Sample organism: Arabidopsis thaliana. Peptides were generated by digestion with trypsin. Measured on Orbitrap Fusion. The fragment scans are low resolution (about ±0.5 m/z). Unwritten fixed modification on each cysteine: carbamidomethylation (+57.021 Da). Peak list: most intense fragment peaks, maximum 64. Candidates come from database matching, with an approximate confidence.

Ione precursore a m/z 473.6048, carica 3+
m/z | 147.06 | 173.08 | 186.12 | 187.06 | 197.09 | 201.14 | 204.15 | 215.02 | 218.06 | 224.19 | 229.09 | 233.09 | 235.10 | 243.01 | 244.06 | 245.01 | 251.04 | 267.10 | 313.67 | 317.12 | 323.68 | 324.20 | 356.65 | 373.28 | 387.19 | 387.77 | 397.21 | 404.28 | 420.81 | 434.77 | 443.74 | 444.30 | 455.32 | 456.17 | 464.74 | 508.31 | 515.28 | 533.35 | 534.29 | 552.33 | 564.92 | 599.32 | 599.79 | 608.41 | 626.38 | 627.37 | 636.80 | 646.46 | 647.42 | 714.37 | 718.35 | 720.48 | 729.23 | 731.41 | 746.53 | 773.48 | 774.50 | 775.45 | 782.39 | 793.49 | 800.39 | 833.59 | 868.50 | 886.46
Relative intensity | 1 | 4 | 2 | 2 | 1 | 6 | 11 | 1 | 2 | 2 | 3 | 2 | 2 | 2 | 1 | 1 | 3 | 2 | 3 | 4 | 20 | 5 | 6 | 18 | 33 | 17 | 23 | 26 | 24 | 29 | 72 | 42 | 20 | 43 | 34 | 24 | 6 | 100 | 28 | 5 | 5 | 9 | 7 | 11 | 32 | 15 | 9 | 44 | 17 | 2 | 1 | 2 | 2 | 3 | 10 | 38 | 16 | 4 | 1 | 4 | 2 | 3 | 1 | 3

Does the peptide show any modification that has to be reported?
No, none to report.

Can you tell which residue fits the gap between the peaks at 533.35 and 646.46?
A gap of 113.11 fits leucine or isoleucine (L/I), residue mass 113.08.

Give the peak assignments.
204.15 is y2 | 267.10 is y5(2+) | 313.67 is b6(2+) | 317.12 is y3 | 323.68 is y6(2+) | 387.19 is b7(2+) | 397.21 is y7(2+) | 404.28 is y4 | 434.77 is b8-H2O(2+) | 443.74 is b8(2+) | 508.31 is b9(2+) | 515.28 is y5-H2O | 533.35 is y5 | 534.29 is y5 isotope | 599.32 is b11-H2O(2+) | 608.41 is b11(2+) or b6-H2O | 626.38 is b6 | 627.37 is b6 isotope | 636.80 is b12(2+) | 646.46 is y6 | 647.42 is y6 isotope | 773.48 is b7 | 774.50 is b7 isotope | 793.49 is y7 | 886.46 is b8

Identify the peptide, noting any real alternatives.
RLIAGDFLESLGK
Match probability: 99%

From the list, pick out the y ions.
y2, y3, y4, y5, y6 and y7.

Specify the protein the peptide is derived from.
G patch domain-containing protein TGH (TGH, Q8GXN9), residues 757 to 769; it is shared, with other genes numbering 4.

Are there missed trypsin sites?
The count is 1, after R1.